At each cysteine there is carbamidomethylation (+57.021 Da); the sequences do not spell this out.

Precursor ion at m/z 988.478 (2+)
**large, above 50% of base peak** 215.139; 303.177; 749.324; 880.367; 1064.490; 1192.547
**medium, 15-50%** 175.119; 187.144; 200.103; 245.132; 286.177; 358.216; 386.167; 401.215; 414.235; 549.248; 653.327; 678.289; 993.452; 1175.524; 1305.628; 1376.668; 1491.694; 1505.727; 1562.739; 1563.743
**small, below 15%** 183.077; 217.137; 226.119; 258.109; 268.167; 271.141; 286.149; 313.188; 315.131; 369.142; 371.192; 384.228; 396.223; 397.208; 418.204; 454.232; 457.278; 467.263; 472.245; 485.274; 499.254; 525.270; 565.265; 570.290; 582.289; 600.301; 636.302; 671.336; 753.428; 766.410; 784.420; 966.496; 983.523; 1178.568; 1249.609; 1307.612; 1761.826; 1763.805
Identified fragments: 175.119: y1 +R, 303.177: y2 +Q, 418.204: y3 +D, 549.248: y4 +M, 678.289: y5 +E, 749.324: y6 +A, 880.367: y7 +M, 993.452: y8 +L, 1064.490: y9 +A, 1192.547: y10 +Q, 1305.628: y11 +L, 1376.668: y12 +A, 1491.694: y13 +D, 1562.739: y14 +A, 1761.826: y16 +AQ, 215.139: b2 +TL, 286.177: b3 +A, 414.235: b4 +Q, 485.274: b5 +A, 600.301: b6 +D, 671.336: b7 +A, 784.420: b8 +L, 983.523: b10 +QA, 286.149: y2-NH3, 1175.524: y10-NH3, 268.167: b3-H2O, 396.223: b4-H2O, 397.208: b4-NH3, 467.263: b5-H2O, 582.289: b6-H2O, 766.410: b8-H2O, 966.496: b10-NH3, 187.144: a2, 457.278: a5, 200.103: int(AQ), 217.137: int(LM-CO), 245.132: int(LM), 258.109: int(ADA), 271.141: int(AQA), 313.188: int(LAQ), 315.131: int(QAD), 371.192: int(ADAL), 386.167: int(AQAD), 1563.743: y14 isotope
Potential peptides:
1. TLAQADALQALMAEMDQR | almost certain, 99%
Chemical formula: C81H138N24O29S2 | Monoisotopic mass: 1974.9503 Da | Explained intensity: 84% | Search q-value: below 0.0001 | Source protein: Adenylate kinase (adk, A1B049)

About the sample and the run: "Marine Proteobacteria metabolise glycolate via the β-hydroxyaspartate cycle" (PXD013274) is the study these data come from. The analysed material came from Paracoccus denitrificans PD1222. Sample details: strain: PD1222; material: cells; time: mid-exponential phase; extract: SDS lysate, tryptic peptides (SP3). Enzyme: trypsin. The instrument was Q Exactive.